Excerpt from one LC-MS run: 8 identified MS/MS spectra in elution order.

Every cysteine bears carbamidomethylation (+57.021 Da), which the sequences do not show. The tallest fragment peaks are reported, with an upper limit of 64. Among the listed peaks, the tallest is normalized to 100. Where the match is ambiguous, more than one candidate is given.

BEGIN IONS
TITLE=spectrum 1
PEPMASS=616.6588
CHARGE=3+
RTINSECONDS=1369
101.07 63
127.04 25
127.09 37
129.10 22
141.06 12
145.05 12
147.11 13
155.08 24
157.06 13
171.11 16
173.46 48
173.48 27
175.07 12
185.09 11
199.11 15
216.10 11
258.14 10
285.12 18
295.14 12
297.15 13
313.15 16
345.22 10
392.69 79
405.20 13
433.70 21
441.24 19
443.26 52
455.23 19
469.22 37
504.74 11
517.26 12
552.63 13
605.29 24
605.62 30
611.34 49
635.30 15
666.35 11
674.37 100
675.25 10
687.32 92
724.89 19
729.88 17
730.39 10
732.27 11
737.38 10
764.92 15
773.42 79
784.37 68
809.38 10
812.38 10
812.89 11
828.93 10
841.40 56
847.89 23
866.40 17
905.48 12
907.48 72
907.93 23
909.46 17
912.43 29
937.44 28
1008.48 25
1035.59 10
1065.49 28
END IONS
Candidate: SSQPTPSQKPAQPAPAQK [fairly confident]
Matched intensity: 32%
Cleavages seen: 8 of 17
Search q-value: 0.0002
Explained peaks:
Q immonium 101.07
y1-H2O 129.10
y1 147.11
b2-H2O 157.06
b2 175.07
y2-NH3 258.14
b3-H2O 285.12
internal-SQP-H2O 295.14
internal-PAQ 297.15
internal-SQP 313.15
internal-PSQK 441.24
y4 443.26
y6 611.34
y13^2+ 674.37
y14^2+ 724.89
y15^2+ 773.42
y16-NH3^2+ 828.93
y10 1035.59

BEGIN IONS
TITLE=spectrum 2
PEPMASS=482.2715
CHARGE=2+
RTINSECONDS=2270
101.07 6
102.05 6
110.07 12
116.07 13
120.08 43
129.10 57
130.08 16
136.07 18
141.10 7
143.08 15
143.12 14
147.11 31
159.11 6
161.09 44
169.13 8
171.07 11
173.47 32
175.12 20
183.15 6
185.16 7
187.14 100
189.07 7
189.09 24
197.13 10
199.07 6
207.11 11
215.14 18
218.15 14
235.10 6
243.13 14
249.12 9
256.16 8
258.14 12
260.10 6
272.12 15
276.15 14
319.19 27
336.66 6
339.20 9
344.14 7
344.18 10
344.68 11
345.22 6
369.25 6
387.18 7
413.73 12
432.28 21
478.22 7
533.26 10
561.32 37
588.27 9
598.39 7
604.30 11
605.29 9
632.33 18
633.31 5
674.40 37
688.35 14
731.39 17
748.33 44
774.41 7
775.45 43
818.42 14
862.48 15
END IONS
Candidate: TSTLEITAK [confident]
Matched intensity: 38%
Cleavages seen: 8 of 8
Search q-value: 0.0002
Source protein: Complement C3-like protein (ROHU_021248, A0A498MZG2)
Explained peaks:
E immonium 102.05
y1-H2O 129.10
y1-NH3 130.08
y1 147.11
a2 161.09
b2-H2O 171.07
b2 189.09
y2 218.15
b3-H2O 272.12
y3 319.19
internal-TLE 344.18
y4 432.28
y5 561.32
y6 674.40
y7 775.45
y8 862.48

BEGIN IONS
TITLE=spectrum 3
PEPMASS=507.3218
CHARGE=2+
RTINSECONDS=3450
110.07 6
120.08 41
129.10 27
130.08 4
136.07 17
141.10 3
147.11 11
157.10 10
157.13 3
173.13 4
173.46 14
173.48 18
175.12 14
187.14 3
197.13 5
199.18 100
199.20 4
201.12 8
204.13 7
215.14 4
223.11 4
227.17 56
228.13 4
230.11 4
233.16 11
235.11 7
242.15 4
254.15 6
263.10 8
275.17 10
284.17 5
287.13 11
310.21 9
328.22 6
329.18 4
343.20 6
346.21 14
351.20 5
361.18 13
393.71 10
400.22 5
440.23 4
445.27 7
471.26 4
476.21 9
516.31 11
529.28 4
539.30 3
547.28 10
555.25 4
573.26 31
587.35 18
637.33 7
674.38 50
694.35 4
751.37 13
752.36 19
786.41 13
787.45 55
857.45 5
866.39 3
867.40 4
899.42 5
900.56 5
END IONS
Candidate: LLLSAAVAAGK [confident]
Matched intensity: 50%
Cleavages seen: 9 of 10
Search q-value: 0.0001
Explained peaks:
y1-H2O 129.10
y1-NH3 130.08
y1 147.11
internal-LS-CO 173.13
a2 199.18
internal-LS 201.12
y2 204.13
b2 227.17
internal-SAA 230.11
internal-AAV 242.15
y3 275.17
y4-NH3 329.18
internal-LSAA 343.20
y4 346.21
y5 445.27
y6 516.31
y7 587.35
y8 674.38
y9 787.45

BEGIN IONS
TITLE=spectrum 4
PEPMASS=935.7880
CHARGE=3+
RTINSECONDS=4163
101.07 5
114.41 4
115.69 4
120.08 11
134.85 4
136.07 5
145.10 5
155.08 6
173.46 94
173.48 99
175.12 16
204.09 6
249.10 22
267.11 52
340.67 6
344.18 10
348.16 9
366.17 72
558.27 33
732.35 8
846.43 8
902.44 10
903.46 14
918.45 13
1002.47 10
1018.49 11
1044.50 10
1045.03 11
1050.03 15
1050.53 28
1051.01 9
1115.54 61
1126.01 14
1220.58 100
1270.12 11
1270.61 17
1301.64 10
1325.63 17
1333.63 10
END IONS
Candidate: EHVPEDFRPTTGNPLPPQIFNEDR [fairly confident]
Matched intensity: 52%
Cleavages seen: 6 of 23
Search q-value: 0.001
Source protein: SH3 domain-binding glutamic acid-rich-like protein (ROHU_011789, A0A498LJ34)
Explained peaks:
Q immonium 101.07
F immonium 120.08
y1 175.12
b2-H2O 249.10
b2 267.11
b3-H2O 348.16
b3 366.17
y9^2+ 558.27
y8 1018.49
y18^2+ 1050.03
y18^2+ iso1 1050.53
y9 1115.54
y21^2+ 1220.58
y22^2+ 1270.12

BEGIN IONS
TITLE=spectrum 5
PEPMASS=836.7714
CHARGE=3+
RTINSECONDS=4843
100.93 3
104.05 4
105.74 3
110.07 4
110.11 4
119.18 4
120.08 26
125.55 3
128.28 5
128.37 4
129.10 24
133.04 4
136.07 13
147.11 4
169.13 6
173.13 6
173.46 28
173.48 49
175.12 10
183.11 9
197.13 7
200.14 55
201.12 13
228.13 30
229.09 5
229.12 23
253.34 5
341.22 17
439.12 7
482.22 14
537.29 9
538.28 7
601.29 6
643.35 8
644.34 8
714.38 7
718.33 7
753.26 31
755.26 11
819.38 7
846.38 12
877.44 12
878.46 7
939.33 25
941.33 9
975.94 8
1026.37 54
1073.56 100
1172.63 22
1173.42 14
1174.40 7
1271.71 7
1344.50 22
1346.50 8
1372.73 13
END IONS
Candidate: NLLSDTEYTVTVVPVYAPGEGKR [fairly confident]
Matched intensity: 38%
Cleavages seen: 10 of 22
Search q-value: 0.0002
Source protein: Collagen alpha-1(XII) chain (ROHU_008913, A0A498M2L1)
Explained peaks:
Y immonium 136.07
y1 175.12
a2 200.14
b2 228.13
b3 341.22
y10^2+ 537.29
y6 643.35
y7 714.38
y8 877.44
y10 1073.56
y11 1172.63
y12 1271.71
y13 1372.73

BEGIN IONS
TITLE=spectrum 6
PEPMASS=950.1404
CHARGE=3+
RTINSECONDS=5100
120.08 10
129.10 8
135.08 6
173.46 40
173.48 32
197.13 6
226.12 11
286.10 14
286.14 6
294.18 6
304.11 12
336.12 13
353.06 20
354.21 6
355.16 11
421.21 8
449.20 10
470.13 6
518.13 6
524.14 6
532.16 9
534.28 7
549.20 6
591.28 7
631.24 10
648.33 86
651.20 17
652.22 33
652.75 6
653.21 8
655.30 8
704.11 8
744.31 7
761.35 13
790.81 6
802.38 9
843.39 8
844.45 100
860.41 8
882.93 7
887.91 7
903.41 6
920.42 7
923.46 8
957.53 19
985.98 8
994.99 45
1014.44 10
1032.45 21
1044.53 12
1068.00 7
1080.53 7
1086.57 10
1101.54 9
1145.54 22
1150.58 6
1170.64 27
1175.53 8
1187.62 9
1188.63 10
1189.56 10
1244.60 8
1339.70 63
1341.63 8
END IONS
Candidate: SSEMNVLVPQKDGEFTELPVPEQFK [fairly confident]
Matched intensity: 48%
Cleavages seen: 10 of 24
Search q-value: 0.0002
Source protein: Adenylyl cyclase-associated protein (H4Q32_006205, A0ABQ8LQF4)
Explained peaks:
F immonium 120.08
y1-H2O 129.10
internal-VP 197.13
internal-PQ 226.12
b3-H2O 286.10
y2 294.18
b3 304.11
internal-PQK 354.21
internal-PEQ 355.16
b5-NH3 532.16
b5 549.20
b6-NH3 631.24
y5 648.33
internal-PQKDGE 655.30
b7-NH3 744.31
b7 761.35
b8-NH3 843.39
y7 844.45
b8 860.41
y8 957.53
y17-H2O^2+ 985.98
y17^2+ 994.99
y18^2+ 1044.53
y9 1086.57
y10 1187.62
y10 iso1 1188.63

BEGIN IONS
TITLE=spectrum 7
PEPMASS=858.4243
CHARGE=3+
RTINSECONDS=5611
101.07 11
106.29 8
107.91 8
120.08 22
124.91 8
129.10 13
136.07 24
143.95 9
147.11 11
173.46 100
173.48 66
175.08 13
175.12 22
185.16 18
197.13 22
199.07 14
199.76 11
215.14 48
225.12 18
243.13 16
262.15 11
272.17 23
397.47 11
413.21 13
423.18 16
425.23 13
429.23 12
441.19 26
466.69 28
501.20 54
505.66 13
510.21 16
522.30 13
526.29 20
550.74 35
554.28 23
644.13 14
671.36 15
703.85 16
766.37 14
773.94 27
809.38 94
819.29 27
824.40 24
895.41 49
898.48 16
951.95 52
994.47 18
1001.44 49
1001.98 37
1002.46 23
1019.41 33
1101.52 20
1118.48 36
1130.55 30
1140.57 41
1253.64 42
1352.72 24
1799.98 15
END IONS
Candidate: EIESLVIGDPDFQHEDLNFLSR [fairly confident]
Matched intensity: 31%
Cleavages seen: 8 of 21
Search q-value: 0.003
Explained peaks:
Q immonium 101.07
F immonium 120.08
y1 175.12
a2 215.14
b2-H2O 225.12
b2 243.13
y2 262.15
internal-ESLV 429.23
b4-H2O 441.19
y4 522.30
b5-H2O 554.28
b6 671.36
y13^2+ 809.38
y15^2+ 895.41
y16^2+ 951.95
y9 1130.55

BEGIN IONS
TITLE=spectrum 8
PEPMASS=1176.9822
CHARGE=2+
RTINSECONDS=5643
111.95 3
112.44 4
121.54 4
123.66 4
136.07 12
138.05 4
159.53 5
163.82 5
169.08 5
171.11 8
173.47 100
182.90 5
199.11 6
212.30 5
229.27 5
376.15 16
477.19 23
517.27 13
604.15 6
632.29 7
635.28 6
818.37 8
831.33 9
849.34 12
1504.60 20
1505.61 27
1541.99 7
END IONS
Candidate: TPYDWGEPNECWWDDINR [fairly confident]
Matched intensity: 49%
Cleavages seen: 6 of 17
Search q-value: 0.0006
Source protein: Dermatopontin (H4Q32_012120, A0ABQ8ML37)
Explained peaks:
Y immonium 136.07
a2 171.11
b2 199.11
internal-PYD 376.15
b4 477.19
y4 517.27
y5 632.29
y6 818.37
b7-H2O 831.33
b7 849.34
y11 1504.60
y11 iso1 1505.61

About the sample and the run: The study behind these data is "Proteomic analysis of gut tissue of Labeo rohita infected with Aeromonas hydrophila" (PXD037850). Organism of origin: Labeo rohita. SDS lysis, FASP trypsin digestion, C18 tip cleanup; 1 ug peptides on Easy-nLC 1200 with Orbitrap Fusion, 120 min gradient, DDA, label-free quantification. Recorded for this sample: material: intestine tissue; treatment: vehicle (PBS injection); time: 48 hours post infection. Digestion: trypsin. How were the spectra acquired? On Orbitrap Fusion, using HCD.